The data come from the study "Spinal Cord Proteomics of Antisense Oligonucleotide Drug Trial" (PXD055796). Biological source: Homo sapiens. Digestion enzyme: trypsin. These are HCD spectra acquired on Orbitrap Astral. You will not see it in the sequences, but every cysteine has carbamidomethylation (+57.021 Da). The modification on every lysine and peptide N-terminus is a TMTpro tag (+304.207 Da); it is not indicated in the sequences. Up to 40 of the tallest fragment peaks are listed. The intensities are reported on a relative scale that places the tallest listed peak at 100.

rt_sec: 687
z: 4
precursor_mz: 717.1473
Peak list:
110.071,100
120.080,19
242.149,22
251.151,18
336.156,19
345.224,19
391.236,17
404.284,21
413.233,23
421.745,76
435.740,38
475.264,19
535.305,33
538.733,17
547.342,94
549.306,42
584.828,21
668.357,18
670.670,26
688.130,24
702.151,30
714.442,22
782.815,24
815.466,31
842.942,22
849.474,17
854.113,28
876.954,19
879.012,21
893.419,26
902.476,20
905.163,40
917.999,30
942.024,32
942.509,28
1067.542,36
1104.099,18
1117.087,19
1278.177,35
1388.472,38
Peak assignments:
ion	m/z
y3	345.224
y7	815.466
y12^2	849.474
y14^2	942.024
b2	547.342
b4^2	435.740
b6^2	549.306
b7^2	584.828
int FST	336.156
imm. H	110.071
imm. F	120.080
Top candidate: IEWHLNAFSTKDEVIEAVR [90%]
Theoretical neutral mass: 2864.5682 Da
Precursor mass error: -2.8 ppm
Backbone bonds with an ion: 7 of 18
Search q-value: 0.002
Protein match: Collagen alpha-1(XIV) chain (COL14A1, Q05707)
Location: 208-226
Taxon: Homo sapiens
Observed mass: 2864.560 Da
Stretches of unproven order: I1-E2, W3-H4, F8-D12, E13-E16, A17-R19